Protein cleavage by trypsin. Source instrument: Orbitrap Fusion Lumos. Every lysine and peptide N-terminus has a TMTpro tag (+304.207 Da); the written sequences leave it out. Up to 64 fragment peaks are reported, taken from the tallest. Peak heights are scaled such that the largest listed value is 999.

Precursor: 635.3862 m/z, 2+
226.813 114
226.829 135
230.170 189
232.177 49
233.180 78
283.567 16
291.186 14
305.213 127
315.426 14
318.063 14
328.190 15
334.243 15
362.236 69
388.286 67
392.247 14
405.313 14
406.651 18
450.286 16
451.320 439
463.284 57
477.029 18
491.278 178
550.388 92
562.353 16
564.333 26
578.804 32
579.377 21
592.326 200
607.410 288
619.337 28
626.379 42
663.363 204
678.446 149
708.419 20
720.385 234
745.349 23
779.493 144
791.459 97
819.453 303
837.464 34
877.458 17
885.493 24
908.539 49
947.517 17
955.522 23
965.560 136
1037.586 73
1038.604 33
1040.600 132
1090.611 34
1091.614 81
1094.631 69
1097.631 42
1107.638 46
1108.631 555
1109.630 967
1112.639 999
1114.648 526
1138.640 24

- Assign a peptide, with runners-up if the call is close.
  GETAGVK
Match confidence: very strong

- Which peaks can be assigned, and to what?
    451.320 y1 +K
  550.388 y2 +V
  607.410 y3 +G
  678.446 y4 +A
  779.493 y5 +T
  908.539 y6 +E
  362.236 b1 +G
  491.278 b2 +E
  592.326 b3 +T
  663.363 b4 +A
  720.385 b5 +G
  819.453 b6 +V
  334.243 a1
  463.284 a2
  564.333 a3
  791.459 a6
  626.379 precursor-H2O++
  305.213 cleaved tag

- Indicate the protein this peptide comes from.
  Mevalonate kinase (Bd1628, Q6MMK0), residues 266 to 272.

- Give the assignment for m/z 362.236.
  m/z: 362.236 | Ion: b1 | Description: the first residue (G), charge 1+

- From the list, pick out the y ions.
  y1, y2, y3, y4, y5 and y6.

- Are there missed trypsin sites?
  Zero missed sites.